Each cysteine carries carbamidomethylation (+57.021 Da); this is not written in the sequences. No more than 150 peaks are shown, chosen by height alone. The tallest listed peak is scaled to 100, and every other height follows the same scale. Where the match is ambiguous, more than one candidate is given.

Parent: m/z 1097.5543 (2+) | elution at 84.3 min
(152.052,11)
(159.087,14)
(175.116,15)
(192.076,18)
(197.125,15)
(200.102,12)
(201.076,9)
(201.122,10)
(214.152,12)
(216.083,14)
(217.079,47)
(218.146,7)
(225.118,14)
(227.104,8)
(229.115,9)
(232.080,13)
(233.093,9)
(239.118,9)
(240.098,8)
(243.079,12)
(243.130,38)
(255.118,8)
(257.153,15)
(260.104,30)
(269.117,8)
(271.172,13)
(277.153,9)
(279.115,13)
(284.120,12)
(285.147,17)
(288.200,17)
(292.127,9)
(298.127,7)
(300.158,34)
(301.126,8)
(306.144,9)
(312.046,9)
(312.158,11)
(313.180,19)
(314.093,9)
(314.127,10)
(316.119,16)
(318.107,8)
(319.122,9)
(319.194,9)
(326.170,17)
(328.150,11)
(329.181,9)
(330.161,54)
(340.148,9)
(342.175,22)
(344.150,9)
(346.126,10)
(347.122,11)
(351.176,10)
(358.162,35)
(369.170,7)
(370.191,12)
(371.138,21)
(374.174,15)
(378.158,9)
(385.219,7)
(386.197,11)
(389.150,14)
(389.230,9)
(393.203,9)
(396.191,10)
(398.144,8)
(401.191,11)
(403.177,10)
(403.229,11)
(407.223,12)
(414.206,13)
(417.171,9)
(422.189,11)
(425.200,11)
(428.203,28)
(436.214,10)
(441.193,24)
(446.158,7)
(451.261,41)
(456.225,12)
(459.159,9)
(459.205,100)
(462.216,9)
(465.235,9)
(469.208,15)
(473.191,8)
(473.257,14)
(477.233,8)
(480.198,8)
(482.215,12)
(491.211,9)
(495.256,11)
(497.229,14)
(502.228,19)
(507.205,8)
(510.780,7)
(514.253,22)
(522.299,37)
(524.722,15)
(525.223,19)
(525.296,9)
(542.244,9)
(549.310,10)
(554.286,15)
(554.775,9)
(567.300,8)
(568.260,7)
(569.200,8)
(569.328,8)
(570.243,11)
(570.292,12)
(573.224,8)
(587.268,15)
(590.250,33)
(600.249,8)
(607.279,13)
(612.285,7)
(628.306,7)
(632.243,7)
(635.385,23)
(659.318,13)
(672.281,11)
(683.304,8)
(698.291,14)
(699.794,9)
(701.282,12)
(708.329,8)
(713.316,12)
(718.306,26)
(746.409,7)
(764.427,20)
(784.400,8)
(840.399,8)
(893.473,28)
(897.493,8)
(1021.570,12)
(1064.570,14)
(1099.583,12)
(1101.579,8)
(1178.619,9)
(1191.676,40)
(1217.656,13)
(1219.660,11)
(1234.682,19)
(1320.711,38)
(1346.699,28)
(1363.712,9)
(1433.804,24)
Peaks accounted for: 451.261 is y3 | 522.299 is y4 | 300.158 is b3 | 893.473 is y7 | 635.385 is y5 | 764.427 is y6 | 288.200 is y2 | 175.116 is y1 | 271.172 is y2-NH3 | 1021.570 is y8 | 746.409 is y6-H2O
Top candidate: ADLEM[Oxidation]QIENLKEELAYLR (prob. 90%)
Modifications: oxidation on M5
Chemical formula: C95H156N24O33S
Calculated mass: 2193.0987 Da
Share of listed intensity explained: 11%
Cleavages seen: 9 of 17
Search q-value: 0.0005
Precursor neutral mass: 2193.094 Da

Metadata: Digestion was done with trypsin. MS/MS acquired on impact II.